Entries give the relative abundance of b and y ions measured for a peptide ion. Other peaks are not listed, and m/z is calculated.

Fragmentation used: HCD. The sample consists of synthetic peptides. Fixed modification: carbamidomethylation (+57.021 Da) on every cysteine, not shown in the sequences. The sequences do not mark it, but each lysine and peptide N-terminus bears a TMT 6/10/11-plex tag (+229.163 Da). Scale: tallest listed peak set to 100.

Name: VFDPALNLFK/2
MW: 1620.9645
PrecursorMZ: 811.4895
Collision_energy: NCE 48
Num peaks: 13
329.239 83 b1
376.276 33 y1
476.307 28 b2
523.344 23 y2
591.334 100 b3
636.428 8 y3
688.387 10 b4
750.471 5 y4
759.424 16 b5
863.555 2 y5
872.508 4 b6
986.551 3 b7
1031.645 2 y7

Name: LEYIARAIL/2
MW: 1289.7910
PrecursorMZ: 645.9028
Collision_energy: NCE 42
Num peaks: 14
132.102 6 y1
245.186 12 y2
343.254 77 b1
472.297 60 b2
488.295 70 b6++
523.813 15 b7++
543.361 11 y5
580.355 6 b8++
635.360 100 b3
656.445 10 y6
748.444 74 b4
819.481 65 b5
948.551 41 y8
975.582 4 b6

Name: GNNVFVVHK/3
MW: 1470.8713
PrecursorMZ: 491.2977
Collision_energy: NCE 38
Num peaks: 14
257.171 73 y2++
287.192 2 b1
306.705 14 y3++
376.276 99 y1
401.235 14 b2
513.335 94 y2
515.278 100 b3
612.403 41 y3
614.346 84 b4
711.471 16 y4
761.414 62 b5
858.540 6 y5
860.483 27 b6
959.551 7 b7

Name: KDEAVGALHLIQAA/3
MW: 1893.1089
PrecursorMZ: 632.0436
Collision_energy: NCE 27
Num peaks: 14
289.151 22 y3
351.731 16 b2++
402.235 9 y4
416.252 4 b3++
451.771 2 b4++
501.305 4 b5++
529.816 2 b6++
565.335 24 b7++
621.877 100 b8++
652.378 2 y6
690.406 76 b9++
746.948 53 b10++
803.490 33 b11++
1242.746 4 b8

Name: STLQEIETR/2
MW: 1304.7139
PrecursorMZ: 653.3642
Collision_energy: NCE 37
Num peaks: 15
175.119 77 y1
276.167 64 y2
317.202 24 b1
405.209 8 y3
418.250 28 b2
518.293 32 y4
531.334 39 b3
647.336 10 y5
659.393 45 b4
775.394 10 y6
788.435 100 b5
888.479 15 y7
901.519 27 b6
989.526 19 y8
1030.562 29 b7

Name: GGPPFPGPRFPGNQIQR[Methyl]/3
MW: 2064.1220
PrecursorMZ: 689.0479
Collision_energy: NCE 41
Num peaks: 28
189.135 74 y1
287.192 13 b1
317.193 7 y2
344.213 100 b2
413.730 4 y7++
430.277 4 y3
441.266 24 b3
546.811 14 b9++
558.336 4 y4
613.841 2 y10++
620.345 4 b10++
672.379 3 y5
685.387 52 b5
690.878 8 y12++
697.383 7 b12++
729.400 8 y6
754.404 23 b13++
764.413 2 y13++
812.939 3 y14++
818.433 22 b14++
826.453 37 y7
839.461 8 b7
861.465 9 y15++
874.975 3 b15++
889.976 4 y16++
939.005 3 b16++
973.521 11 y8
1721.923 2 y15

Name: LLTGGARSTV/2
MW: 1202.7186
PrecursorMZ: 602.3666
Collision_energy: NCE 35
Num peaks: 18
118.086 6 y1
219.134 20 y2
306.166 5 y3
343.254 100 b1
449.787 71 b7++
456.338 50 b2
462.267 4 y4
493.303 14 b8++
533.304 3 y5
543.827 25 b9++
557.386 27 b3
590.326 5 y6
614.407 17 b4
647.347 30 y7
671.429 37 b5
742.466 29 b6
748.395 43 y8
861.479 66 y9

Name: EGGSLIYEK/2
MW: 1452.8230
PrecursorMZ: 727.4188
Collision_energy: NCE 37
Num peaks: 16
359.213 46 b1
376.276 71 y1
416.234 15 b2
473.256 18 b3
505.318 37 y2
560.288 60 b4
668.382 78 y3
673.372 100 b5
781.466 36 y4
786.456 86 b6
894.550 12 y5
949.519 35 b7
981.582 9 y6
1038.603 9 y7
1078.562 32 b8
1095.625 35 y8

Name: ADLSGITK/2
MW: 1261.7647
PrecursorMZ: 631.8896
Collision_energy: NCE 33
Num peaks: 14
301.207 23 b1
376.276 34 y1
416.234 100 b2
477.323 36 y2
529.318 32 b3
590.407 11 y3
616.350 24 b4
647.429 32 y4
673.372 24 b5
734.461 45 y5
786.456 31 b6
847.545 60 y6
887.504 17 b7
962.572 30 y7

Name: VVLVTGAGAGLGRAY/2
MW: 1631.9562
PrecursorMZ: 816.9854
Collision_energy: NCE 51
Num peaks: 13
182.081 12 y1
253.118 6 y2
329.239 100 b1
409.219 4 y3
428.307 48 b2
466.241 3 y4
541.391 25 b3
636.346 1 y6
640.460 7 b4
741.507 2 b5
798.529 3 b6
892.464 1 y10
926.587 1 b8

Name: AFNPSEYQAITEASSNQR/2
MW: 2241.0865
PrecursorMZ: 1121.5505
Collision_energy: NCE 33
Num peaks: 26
175.119 22 y1
301.207 57 b1
303.178 4 y2
417.220 5 y3
448.276 49 b2
504.252 6 y4
562.319 100 b3
591.284 9 y5
659.371 7 b4
662.322 32 y6
746.403 7 b5
791.364 9 y7
840.895 6 y15++
875.446 33 b6
892.412 25 y8
1005.496 12 y9
1038.509 16 b7
1076.533 19 y10
1166.568 11 b8
1204.592 12 y11
1237.605 18 b9
1350.689 14 b10
1367.655 14 y12
1451.737 7 b11
1583.730 6 y14
1680.782 21 y15